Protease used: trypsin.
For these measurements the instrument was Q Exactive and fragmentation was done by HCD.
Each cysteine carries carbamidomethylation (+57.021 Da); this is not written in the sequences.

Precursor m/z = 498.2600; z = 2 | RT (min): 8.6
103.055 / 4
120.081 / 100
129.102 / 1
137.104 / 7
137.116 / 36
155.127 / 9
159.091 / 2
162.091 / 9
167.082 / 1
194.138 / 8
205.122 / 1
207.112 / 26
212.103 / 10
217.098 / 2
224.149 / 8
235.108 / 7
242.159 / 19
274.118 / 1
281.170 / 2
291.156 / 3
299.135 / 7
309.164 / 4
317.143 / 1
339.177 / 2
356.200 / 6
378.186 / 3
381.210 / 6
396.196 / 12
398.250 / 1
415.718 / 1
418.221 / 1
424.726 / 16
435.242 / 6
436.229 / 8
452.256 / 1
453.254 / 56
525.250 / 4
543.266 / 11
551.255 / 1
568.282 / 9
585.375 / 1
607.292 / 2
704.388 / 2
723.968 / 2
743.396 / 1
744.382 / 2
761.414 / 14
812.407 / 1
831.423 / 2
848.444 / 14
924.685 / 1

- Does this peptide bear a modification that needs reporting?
  Yes. Present: a heavy SILAC label on K4 and a heavy SILAC label on K9.

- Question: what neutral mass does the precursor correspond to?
  994.505 Da; that is (m/z − 1.00728) times 2.

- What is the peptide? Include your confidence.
  1) FSGK(+8)DPNSK(+8)	0.99

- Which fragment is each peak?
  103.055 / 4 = ?
120.081 / 100 = imm F
129.102 / 1 = ?
137.104 / 7 = ?
137.116 / 36 = y1-H2O+
155.127 / 9 = y1+
159.091 / 2 = ?
162.091 / 9 = ?
167.082 / 1 = ?
194.138 / 8 = internal GK(+8)
205.122 / 1 = ?
207.112 / 26 = a2+
212.103 / 10 = internal PN
217.098 / 2 = b2-H2O+
224.149 / 8 = y2-H2O+
235.108 / 7 = b2+
242.159 / 19 = y2+
274.118 / 1 = b3-H2O+
281.170 / 2 = internal SGK(+8)
291.156 / 3 = ?
299.135 / 7 = internal PNS
309.164 / 4 = internal GK(+8)D
317.143 / 1 = ?
339.177 / 2 = y3-NH3+
356.200 / 6 = y3+
378.186 / 3 = ?
381.210 / 6 = y7++
396.196 / 12 = internal SGK(+8)D
398.250 / 1 = ?
415.718 / 1 = y8-H2O++
418.221 / 1 = ?
424.726 / 16 = y8++
435.242 / 6 = y4-H2O+
436.229 / 8 = y4-NH3+
452.256 / 1 = ?
453.254 / 56 = y4+
525.250 / 4 = b5-H2O+
543.266 / 11 = b5+
551.255 / 1 = y5-NH3+
568.282 / 9 = y5+
585.375 / 1 = ?
607.292 / 2 = ?
704.388 / 2 = y6+
723.968 / 2 = ?
743.396 / 1 = y7-H2O+
744.382 / 2 = y7-NH3+
761.414 / 14 = y7+
812.407 / 1 = ?
831.423 / 2 = y8-NH3+
848.444 / 14 = y8+
924.685 / 1 = ?

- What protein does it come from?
  DNA-dependent protein kinase catalytic subunit (PRKDC, P78527), residues 2260 to 2268.

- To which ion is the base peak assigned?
  Assignment for m/z 120.081: imm F, i.e. the immonium ion of phenylalanine.

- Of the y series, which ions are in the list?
  y1, y2, y3, y4, y5, y6, y7 and y8.

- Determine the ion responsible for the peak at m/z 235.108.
  The m/z 235.108 peak is b2+, meaning the first 2 residues (FS), charge 1+.